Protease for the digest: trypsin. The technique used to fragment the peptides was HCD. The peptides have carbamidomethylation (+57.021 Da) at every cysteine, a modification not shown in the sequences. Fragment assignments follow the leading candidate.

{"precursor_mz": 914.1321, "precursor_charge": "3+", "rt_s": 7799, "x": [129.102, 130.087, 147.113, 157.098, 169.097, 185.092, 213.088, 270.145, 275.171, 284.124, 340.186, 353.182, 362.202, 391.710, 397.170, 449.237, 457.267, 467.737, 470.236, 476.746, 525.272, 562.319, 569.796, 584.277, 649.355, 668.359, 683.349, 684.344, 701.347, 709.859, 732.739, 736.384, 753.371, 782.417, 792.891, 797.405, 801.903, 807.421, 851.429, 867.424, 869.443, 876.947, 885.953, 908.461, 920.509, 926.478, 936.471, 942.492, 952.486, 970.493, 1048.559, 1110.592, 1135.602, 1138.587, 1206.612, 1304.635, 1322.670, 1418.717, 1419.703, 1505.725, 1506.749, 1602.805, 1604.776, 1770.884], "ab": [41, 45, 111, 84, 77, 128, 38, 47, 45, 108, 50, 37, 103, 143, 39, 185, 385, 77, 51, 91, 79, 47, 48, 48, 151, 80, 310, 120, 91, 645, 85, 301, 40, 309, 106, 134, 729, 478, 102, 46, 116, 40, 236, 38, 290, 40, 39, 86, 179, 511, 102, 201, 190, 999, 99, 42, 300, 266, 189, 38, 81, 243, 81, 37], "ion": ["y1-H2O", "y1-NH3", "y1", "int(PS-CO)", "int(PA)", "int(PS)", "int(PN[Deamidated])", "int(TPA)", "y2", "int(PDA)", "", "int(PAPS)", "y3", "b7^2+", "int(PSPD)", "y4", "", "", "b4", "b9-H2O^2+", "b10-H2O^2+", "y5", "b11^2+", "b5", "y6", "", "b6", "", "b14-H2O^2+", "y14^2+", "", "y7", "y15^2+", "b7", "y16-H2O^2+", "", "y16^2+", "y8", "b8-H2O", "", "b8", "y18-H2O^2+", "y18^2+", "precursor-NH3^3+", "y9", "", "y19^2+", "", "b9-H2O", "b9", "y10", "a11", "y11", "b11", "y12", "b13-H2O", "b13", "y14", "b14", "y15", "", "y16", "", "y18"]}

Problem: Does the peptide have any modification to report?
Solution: Yes. Modification(s): deamidation on N4.

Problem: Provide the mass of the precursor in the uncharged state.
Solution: 2739.374 Da. Working: subtract the proton mass 1.00728 from the m/z, then multiply by 3.

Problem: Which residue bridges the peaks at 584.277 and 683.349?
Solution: Spacing 99.072 -> valine (V), residue mass 99.068.

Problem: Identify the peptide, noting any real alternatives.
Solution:
1. RTPN[Deamidated]NVVSTPAPSPDASQLASSLSSQK (90%)
2. RTPNN[Deamidated]VVSTPAPSPDASQLASSLSSQK (5%)

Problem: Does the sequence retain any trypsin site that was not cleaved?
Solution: 1 missed: after R1.

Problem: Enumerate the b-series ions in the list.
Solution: b4, b5, b6, b7, b8, b9, b11, b13 and b14.